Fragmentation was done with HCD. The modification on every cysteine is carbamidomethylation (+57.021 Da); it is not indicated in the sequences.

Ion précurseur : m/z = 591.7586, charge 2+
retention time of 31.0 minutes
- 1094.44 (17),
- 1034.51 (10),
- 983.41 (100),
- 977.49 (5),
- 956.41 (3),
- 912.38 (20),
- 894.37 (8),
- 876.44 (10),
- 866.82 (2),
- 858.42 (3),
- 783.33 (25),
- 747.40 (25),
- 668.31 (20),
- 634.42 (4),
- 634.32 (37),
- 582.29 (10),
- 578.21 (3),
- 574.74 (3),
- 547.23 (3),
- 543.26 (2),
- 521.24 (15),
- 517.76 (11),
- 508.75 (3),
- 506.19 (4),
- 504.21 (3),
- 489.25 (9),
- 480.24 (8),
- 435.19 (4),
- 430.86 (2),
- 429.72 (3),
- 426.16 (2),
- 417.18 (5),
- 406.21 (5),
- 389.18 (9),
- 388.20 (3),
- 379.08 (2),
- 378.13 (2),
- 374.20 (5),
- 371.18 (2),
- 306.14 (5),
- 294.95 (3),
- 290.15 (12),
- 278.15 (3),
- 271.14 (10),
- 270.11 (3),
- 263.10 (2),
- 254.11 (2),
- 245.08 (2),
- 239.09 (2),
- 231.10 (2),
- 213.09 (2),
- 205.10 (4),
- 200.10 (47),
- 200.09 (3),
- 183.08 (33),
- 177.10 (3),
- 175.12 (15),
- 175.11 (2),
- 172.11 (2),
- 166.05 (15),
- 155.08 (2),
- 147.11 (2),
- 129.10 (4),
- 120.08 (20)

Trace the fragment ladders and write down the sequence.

With m/z 591.7586 and charge 2+, the precursor has a neutral mass of 1181.503 Da.

Stepping through the y ions from the C-terminus, beginning from water plus a proton (19.018):
y1 147.11: +128.09 = K
y2 278.15: +131.04 = M
y3 406.21: +128.06 = Q
y4 521.24: +115.03 = D
y5 668.31: +147.07 = F
y6 783.33: +115.02 = D
y7 912.38: +129.05 = E
y8 983.41: +71.03 = A
Between the last y ion and the whole peptide (MH+): 199.10 = maybe A + Q; order not shown

b-ion ladder, read starting at the N-terminus, from a single proton (1.007):
b2 200.10: +199.09 = maybe A + Q; order not shown
b3 271.14: +71.04 = A

These singly charged ions give only part of the sequence: <gap 199.09>AEDFDQMK.

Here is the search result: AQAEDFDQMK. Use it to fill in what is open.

The gap of 199.09 is AQ, calculated 199.096.
The whole peptide comes to 1181.502 Da, against 1181.503 measured.

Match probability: 0.99
Peak assignments:
147.11 → y1
278.15 → y2
406.21 → y3
521.24 → y4
668.31 → y5
783.33 → y6
912.38 → y7
983.41 → y8
200.10 → b2
271.14 → b3
129.10 → y1-H2O
388.20 → y3-H2O
389.18 → y3-NH3
504.21 → y4-NH3
894.37 → y7-H2O
1094.44 → y9-NH3
547.23 → y9-H2O^2
183.08 → b2-NH3
254.11 → b3-NH3
172.11 → a2
245.08 → internal ED
263.10 → internal DF
378.13 → internal DFD
506.19 → internal DFDQ
120.08 → imm F